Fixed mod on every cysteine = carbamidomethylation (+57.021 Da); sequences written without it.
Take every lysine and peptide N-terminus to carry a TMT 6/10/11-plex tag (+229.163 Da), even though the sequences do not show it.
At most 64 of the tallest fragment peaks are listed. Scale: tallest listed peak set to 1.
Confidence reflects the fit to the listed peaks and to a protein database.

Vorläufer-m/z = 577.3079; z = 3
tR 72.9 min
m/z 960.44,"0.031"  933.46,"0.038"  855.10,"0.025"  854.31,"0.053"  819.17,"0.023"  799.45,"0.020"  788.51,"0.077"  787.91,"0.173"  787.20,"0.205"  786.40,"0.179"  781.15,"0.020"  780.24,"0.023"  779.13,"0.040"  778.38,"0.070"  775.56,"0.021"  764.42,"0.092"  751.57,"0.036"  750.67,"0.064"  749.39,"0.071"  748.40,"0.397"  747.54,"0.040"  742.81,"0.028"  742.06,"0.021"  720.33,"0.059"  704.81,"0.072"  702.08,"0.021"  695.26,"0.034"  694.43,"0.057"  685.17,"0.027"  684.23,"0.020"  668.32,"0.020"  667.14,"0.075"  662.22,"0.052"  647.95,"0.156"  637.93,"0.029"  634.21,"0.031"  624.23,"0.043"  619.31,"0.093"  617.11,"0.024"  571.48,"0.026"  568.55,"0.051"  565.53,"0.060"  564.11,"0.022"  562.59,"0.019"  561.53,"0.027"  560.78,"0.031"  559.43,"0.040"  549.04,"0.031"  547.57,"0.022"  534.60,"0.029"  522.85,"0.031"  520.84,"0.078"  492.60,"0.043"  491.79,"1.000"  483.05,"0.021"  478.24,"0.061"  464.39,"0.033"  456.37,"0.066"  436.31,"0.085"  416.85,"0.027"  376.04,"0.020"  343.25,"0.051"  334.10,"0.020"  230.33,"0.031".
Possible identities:
1) LLYEANLPENFR with a sodium ion in place of a proton (+21.982 Da) (unlocalised) | 90%
Precursor neutral mass: 1728.902 Da
Peak assignments:
| m/z | ion |
|---|---|
| 343.25 | b1 |
| 436.31 | y3 |
| 456.37 | b2 |
| 491.79 | y8(2+) |
| 619.31 | b3 |
| 637.93 | y10(2+) |
| 647.95 | b9(2+) |
| 684.23 | y5 |
| 694.43 | y11(2+) |
| 748.40 | b4 |
| 749.39 | b4 iso1 |
| 933.46 | b6 |

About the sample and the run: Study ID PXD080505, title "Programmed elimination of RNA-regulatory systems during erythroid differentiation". The study's record names Homo sapiens and Mus musculus. Recorded for this sample: material: sorted blood reticulocytes; method: TMT multiplexed, SPS-MS3 with FAIMS; fraction: BPRP fraction 09. Protease for the digest: trypsin. Tandem mass spectra were obtained by CID. Low-resolution MS/MS; allow 0.5 m/z on fragment masses.